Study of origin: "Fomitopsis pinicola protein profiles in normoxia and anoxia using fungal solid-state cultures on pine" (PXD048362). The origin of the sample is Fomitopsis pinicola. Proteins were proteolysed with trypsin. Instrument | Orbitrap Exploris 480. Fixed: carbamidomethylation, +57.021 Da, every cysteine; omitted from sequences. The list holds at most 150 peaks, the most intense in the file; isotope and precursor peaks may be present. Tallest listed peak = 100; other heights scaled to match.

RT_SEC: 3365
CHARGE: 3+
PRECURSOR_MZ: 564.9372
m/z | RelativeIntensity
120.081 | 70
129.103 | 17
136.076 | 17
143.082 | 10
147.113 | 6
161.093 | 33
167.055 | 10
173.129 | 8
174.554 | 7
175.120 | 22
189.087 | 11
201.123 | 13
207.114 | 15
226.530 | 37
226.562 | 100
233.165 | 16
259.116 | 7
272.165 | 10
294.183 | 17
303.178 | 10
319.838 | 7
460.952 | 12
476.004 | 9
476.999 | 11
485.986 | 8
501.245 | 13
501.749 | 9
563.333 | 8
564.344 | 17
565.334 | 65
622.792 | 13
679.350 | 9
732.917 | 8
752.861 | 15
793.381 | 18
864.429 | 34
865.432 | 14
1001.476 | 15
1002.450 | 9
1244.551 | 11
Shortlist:
- TSFIDQHADDFIQR [99%]
Modified residues: none
Monoisotopic mass: 1691.7903 Da
Precursor mass error: -0.3 ppm
Neutral mass: 1691.790 Da
Termini: one end was not made by the enzyme
Order not shown by the fragments: T1-S2, F3-I4, D5-Q6, F11-I12
Peaks accounted for: 120.081 immonium F; 161.093 a2; 175.120 y1; 189.087 b2; 303.178 y2; 501.245 y8++; 501.749 y8++ iso1; 563.333 y4; 622.792 y10++; 752.861 y12++; 793.381 y6; 864.429 y7; 865.432 y7 iso1; 1001.476 y8; 1244.551 y10